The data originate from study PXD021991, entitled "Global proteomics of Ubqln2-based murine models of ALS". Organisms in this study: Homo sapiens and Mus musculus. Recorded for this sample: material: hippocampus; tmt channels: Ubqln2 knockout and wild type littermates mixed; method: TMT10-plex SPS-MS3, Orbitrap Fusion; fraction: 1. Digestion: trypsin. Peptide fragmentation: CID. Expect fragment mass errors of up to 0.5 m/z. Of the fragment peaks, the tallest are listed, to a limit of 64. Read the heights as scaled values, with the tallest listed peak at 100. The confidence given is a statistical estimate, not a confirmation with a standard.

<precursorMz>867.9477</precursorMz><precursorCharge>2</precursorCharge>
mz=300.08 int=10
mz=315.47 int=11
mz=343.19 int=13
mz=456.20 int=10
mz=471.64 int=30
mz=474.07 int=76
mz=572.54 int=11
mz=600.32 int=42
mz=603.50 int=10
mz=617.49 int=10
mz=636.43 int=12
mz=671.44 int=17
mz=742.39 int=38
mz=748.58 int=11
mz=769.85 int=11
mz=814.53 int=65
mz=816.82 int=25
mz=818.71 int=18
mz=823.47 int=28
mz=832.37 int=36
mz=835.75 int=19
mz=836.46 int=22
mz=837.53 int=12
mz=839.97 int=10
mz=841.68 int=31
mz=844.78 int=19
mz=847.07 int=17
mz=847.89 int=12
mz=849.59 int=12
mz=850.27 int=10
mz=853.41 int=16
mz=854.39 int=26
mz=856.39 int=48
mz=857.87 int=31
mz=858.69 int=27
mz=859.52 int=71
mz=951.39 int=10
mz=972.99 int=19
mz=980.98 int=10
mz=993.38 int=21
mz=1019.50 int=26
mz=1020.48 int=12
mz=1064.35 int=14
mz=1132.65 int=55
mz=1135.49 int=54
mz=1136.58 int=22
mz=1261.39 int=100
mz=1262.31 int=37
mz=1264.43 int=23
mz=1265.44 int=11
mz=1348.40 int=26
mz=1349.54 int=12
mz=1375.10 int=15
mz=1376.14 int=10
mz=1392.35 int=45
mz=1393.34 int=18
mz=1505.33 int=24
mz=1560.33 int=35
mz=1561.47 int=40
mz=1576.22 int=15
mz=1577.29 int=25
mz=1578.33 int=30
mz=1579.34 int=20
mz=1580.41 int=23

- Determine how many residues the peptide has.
  13 residues in total.

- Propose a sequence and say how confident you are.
  1) (+229.16)-LQEAANYIESPDR | confident, 99%

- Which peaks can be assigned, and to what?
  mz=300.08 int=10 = n/a
mz=315.47 int=11 = n/a
mz=343.19 int=13 = b1
mz=456.20 int=10 = y4-H2O
mz=471.64 int=30 = n/a
mz=474.07 int=76 = y4
mz=572.54 int=11 = n/a
mz=600.32 int=42 = b3
mz=603.50 int=10 = n/a
mz=617.49 int=10 = n/a
mz=636.43 int=12 = n/a
mz=671.44 int=17 = b4
mz=742.39 int=38 = b5
mz=748.58 int=11 = n/a
mz=769.85 int=11 = n/a
mz=814.53 int=65 = n/a
mz=816.82 int=25 = n/a
mz=818.71 int=18 = n/a
mz=823.47 int=28 = n/a
mz=832.37 int=36 = n/a
mz=835.75 int=19 = n/a
mz=836.46 int=22 = n/a
mz=837.53 int=12 = n/a
mz=839.97 int=10 = n/a
mz=841.68 int=31 = n/a
mz=844.78 int=19 = n/a
mz=847.07 int=17 = n/a
mz=847.89 int=12 = n/a
mz=849.59 int=12 = n/a
mz=850.27 int=10 = n/a
mz=853.41 int=16 = n/a
mz=854.39 int=26 = n/a
mz=856.39 int=48 = b6
mz=857.87 int=31 = n/a
mz=858.69 int=27 = n/a
mz=859.52 int=71 = n/a
mz=951.39 int=10 = n/a
mz=972.99 int=19 = n/a
mz=980.98 int=10 = n/a
mz=993.38 int=21 = y8
mz=1019.50 int=26 = b7
mz=1020.48 int=12 = b7 13C
mz=1064.35 int=14 = y9
mz=1132.65 int=55 = b8
mz=1135.49 int=54 = y10
mz=1136.58 int=22 = y10 13C
mz=1261.39 int=100 = b9
mz=1262.31 int=37 = b9 13C
mz=1264.43 int=23 = y11
mz=1265.44 int=11 = y11 13C
mz=1348.40 int=26 = n/a
mz=1349.54 int=12 = n/a
mz=1375.10 int=15 = n/a
mz=1376.14 int=10 = n/a
mz=1392.35 int=45 = y12
mz=1393.34 int=18 = y12 13C
mz=1505.33 int=24 = n/a
mz=1560.33 int=35 = n/a
mz=1561.47 int=40 = n/a
mz=1576.22 int=15 = n/a
mz=1577.29 int=25 = n/a
mz=1578.33 int=30 = n/a
mz=1579.34 int=20 = n/a
mz=1580.41 int=23 = n/a

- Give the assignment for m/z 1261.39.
  m/z: 1261.39 | Ion: b9 | Description: the first 9 residues (LQEAANYIE), charge 1+

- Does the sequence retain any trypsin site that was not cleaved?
  No missed cleavages.